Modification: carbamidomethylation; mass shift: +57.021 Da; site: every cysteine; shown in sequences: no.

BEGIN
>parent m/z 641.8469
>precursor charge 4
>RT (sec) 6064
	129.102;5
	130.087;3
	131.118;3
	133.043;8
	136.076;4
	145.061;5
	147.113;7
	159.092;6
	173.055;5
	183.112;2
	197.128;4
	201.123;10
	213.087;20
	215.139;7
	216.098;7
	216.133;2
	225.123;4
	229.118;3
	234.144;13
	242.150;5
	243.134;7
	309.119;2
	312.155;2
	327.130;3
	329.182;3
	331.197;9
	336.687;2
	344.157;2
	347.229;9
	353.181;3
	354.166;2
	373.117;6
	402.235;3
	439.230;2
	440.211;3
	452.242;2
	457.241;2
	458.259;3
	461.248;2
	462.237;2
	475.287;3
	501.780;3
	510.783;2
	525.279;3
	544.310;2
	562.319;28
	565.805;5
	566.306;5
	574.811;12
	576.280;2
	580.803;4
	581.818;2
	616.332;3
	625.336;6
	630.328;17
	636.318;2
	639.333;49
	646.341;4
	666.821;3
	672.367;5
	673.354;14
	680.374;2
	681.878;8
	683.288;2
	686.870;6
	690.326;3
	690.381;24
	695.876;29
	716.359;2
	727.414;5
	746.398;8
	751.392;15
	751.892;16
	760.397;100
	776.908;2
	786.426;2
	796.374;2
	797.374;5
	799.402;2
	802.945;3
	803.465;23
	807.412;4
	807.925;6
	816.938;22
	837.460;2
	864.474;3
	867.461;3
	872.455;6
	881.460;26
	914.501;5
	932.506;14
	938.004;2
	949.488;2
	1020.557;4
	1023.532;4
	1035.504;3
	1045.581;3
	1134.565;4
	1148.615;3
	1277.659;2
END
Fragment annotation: 147.113 [y1] | 234.144 [y2] | 347.229 [y3] | 475.287 [y4] | 562.319 [y5] | 690.381 [y6] | 803.465 [y7] | 402.235 [y7 2+] | 932.506 [y8] | 1045.581 [y9] | 229.118 [b2] | 727.414 [b6] | 864.474 [b7] | 461.248 [b8 2+] | 1020.557 [b9] | 510.783 [b9 2+] | 1148.615 [b10] | 574.811 [b10 2+] | 1277.659 [b11] | 639.333 [b11 2+] | 695.876 [b12 2+] | 760.397 [b13 2+] | 816.938 [b14 2+] | 881.460 [b15 2+] | 938.004 [b16 2+] | 129.102 [y1-H2O] | 130.087 [y1-NH3] | 216.133 [y2-H2O] | 458.259 [y4-NH3] | 544.310 [y5-H2O] | 672.367 [y6-H2O] | 673.354 [y6-NH3] | 336.687 [y6-H2O 2+] | 914.501 [y8-H2O] | 312.155 [b3-H2O] | 440.211 [b4-H2O] | 452.242 [b8-H2O 2+] | 501.780 [b9-H2O 2+] | 565.805 [b10-H2O 2+] | 630.328 [b11-H2O 2+] | 686.870 [b12-H2O 2+] | 751.392 [b13-H2O 2+] | 872.455 [b15-H2O 2+] | 201.123 [a2] | 215.139 [internal EL-CO] | 216.098 [internal QS] | 225.123 [internal EL-H2O] | 242.150 [internal QL] | 243.134 [internal EL] | 329.182 [internal VTQ] | 344.157 [internal QSQ] | 457.241 [internal LQSQ] | 566.306 [b10-H2O 2+ 13C] | 751.892 [b13-H2O 2+ 13C]
Sequence: EVTQLRHGVQELEIELQSQLSK
Reliability: 99%
Mods: none | Formula: C110H186N32O38 | Calculated mass: 2563.3606 Da | Share of listed intensity explained: 75% | Backbone bonds with an ion: 17 of 21 | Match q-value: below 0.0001 | Protein's organism: Homo sapiens | Measured neutral mass: 2563.358 Da

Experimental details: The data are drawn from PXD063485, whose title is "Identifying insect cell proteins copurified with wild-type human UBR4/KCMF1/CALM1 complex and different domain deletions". The sample was sourced from Trichoplusia ni. Sample details: strain: High Five cells; material: purified recombinant human UBR4/KCMF1/CALM1 complex with copurified insect proteins; extract: HisTrap affinity and size-exclusion purification. Digestion: trypsin. MS/MS on Orbitrap Exploris 480, fragmentation by HCD.